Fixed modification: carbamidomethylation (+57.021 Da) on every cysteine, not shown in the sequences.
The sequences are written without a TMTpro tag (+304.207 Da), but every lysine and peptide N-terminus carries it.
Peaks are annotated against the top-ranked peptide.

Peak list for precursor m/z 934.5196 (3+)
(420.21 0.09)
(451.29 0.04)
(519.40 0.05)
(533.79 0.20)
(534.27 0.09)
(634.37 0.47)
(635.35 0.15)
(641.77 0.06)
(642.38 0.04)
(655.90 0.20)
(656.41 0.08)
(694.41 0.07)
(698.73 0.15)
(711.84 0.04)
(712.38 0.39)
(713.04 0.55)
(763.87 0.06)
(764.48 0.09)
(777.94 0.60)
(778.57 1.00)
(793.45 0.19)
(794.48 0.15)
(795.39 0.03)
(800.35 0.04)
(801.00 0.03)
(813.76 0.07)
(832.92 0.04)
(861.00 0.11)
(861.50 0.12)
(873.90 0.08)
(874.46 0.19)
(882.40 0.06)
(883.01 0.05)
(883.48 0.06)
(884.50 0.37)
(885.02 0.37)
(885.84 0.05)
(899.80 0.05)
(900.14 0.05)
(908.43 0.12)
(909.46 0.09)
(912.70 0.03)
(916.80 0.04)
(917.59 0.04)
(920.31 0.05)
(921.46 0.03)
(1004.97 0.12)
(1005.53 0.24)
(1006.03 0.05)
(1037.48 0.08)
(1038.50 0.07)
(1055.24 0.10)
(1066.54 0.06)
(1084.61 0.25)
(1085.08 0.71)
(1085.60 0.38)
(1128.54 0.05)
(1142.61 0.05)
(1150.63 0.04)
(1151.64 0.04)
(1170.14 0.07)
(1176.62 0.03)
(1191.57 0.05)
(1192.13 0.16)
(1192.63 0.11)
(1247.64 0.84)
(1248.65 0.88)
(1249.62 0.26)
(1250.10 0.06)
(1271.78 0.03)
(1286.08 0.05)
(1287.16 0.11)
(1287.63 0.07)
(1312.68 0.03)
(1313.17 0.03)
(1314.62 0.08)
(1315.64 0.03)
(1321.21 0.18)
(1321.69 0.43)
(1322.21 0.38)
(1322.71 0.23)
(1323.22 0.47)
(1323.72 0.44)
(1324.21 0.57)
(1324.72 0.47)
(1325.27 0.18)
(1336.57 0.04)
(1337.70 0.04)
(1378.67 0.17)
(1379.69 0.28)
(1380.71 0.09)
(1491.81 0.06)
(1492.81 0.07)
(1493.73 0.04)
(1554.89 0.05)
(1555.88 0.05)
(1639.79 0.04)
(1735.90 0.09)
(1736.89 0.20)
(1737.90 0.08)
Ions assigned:
694.41  y6
793.45  y7 +V
908.43  y8 +D
1037.48  y9 +E
1150.63  y10 +I
1247.64  y11 +P
1378.67  y12 +M
1491.81  y13 +L
1735.90  y15 +PF
1085.08  y16^2 +K
1192.13  y18^2 +VD
420.21  b1 +D
634.37  b3 +VD
1066.54  b4 +K
533.79  b4^2
655.90  b6^2 +PF
712.38  b7^2 +L
1554.89  b8 +M
777.94  b8^2
883.01  b10^2 +PI
1005.53  b12^2 +ED
874.46  b10-NH3^2 or b10-H2O^2
635.35  b3 13C
1492.81  y13 13C
1555.88  b8 13C
Likeliest peptide: DVDKPFLMPIEDVFTITGR (secure, 99%)
Mods: only the fixed ones
Molecular formula: C116[13C]14H207N25[15N]4O36S
Mass error: +1.4 ppm
Share of listed intensity explained: 32%
Bonds covered: 11 of 18
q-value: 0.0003
Protein match: Elongation factor Tu (tuf, A0A291QDM5)
Residues: 208-226
Species: Streptomyces formicae

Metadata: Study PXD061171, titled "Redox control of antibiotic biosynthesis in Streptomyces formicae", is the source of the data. organism=Streptomyces formicae. Recorded for this sample: material: whole-cell biomass; medium: SFM agar; time: 5 days growth. Digested with trypsin. Which instrument and fragmentation? Orbitrap Eclipse and CID. Fragment m/z values are accurate only to about 0.5.